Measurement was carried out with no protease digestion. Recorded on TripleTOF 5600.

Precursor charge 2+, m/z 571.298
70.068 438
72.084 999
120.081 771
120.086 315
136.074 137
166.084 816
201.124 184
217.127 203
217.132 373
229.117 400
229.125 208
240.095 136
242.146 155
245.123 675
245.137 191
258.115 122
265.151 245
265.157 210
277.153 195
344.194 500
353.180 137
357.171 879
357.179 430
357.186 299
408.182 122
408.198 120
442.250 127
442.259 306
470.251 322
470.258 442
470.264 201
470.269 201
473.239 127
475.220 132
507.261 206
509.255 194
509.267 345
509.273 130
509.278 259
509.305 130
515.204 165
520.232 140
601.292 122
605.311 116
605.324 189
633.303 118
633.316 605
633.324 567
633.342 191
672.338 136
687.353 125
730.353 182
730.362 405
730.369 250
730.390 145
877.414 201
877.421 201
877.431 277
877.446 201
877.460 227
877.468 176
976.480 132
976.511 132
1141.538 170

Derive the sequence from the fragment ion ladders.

The 2+ precursor at m/z 571.298 corresponds to a neutral mass of 1140.581 Da.

y series, read from the C-terminus, starting from water plus a proton (19.018):
y1 166.084: +147.066 = F
y2 265.157: +99.073 = V
y4 509.278: +244.121 = a gap (could be F + P, or L/I + M, in either order)
y5 672.338: +163.060 = Y
Taking the last y ion from MH+ leaves 469.25 = residues not identified by this step

For the b series, read from the N-terminus and start from a proton (1.007):
b2 229.117: +228.110 = a gap (could be D + L/I, or E + V, or M + P, in either order)
b3 357.179: +128.062 = Q
b4 470.258: +113.079 = L/I
b5 633.324: +163.066 = Y
b6 730.369: +97.045 = P
b7 877.446: +147.077 = F
b8 976.511: +99.065 = V
From: last b ion; to: whole peptide (MH+ - H2O); difference: 147.07 = F

What the steps support is [gap 228.110]QLYPFVF; they leave the rest open. Read L as L or I.

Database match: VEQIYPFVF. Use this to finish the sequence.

228.110 = VE (calculated 228.111)
Whole peptide: calculated 1140.586 Da, measured 1140.581.

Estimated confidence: confident, 99%
Marked peaks:
- y1, 166.084
- y2, 265.157
- y4, 509.278
- y5, 672.338
- b2, 229.117
- b3, 357.179
- b4, 470.258
- b5, 633.324
- b6, 730.369
- b7, 877.446
- b8, 976.511
- a2, 201.124
- a4, 442.259
- a5, 605.324
- int(PFV), 344.194
- int(YPFV), 507.261
- immonium P, 70.068
- immonium F, 120.081
- immonium Y, 136.074